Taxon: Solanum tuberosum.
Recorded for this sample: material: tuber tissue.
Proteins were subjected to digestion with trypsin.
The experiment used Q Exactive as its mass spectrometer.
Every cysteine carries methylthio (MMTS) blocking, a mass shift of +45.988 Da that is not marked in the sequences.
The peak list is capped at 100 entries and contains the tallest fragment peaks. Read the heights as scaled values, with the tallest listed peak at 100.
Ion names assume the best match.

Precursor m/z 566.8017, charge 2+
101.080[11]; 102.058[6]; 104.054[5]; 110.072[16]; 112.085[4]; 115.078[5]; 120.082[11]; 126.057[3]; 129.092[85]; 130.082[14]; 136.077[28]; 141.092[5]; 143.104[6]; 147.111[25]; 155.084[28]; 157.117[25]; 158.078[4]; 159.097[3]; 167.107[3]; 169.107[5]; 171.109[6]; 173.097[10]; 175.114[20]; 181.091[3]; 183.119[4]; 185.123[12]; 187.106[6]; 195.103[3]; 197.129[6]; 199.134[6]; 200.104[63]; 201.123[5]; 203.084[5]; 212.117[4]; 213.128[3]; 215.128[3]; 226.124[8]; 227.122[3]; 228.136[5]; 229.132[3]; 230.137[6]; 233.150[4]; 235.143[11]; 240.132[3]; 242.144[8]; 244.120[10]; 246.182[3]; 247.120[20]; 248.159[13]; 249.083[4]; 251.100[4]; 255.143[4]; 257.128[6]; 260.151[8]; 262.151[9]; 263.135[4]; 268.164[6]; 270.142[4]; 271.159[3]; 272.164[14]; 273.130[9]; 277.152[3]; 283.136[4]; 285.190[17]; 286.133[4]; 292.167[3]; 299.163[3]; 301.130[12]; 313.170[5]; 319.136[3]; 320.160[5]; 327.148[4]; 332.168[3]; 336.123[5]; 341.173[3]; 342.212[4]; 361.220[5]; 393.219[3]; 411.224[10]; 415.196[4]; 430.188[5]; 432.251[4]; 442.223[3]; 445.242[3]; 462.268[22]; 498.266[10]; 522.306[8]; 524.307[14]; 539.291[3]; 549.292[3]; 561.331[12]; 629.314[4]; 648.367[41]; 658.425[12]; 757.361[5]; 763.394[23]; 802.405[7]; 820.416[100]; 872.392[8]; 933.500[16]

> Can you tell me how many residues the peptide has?
12 residues in total.

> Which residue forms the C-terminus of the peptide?
That is arginine (R).

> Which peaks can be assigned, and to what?
y_8 at 820.416, b_3 at 200.104, y_6 at 648.367, y_7 at 763.394, y_4 at 462.268, y_9 at 933.500, y_5 at 561.331, y_2 at 262.151, y_8-H2O at 802.405, y_3 at 361.220, y_4-NH3 at 445.242

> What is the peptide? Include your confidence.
{"AGALGDSVTVSR": "99%"}

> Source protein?
60S ribosomal protein L22 (KY290_037460, A0ABQ7TZD4), residues 51 to 62.

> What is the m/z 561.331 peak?
Assignment for m/z 561.331: y_5, i.e. the last 5 residues (VTVSR), charge 1+.

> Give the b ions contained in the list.
b3.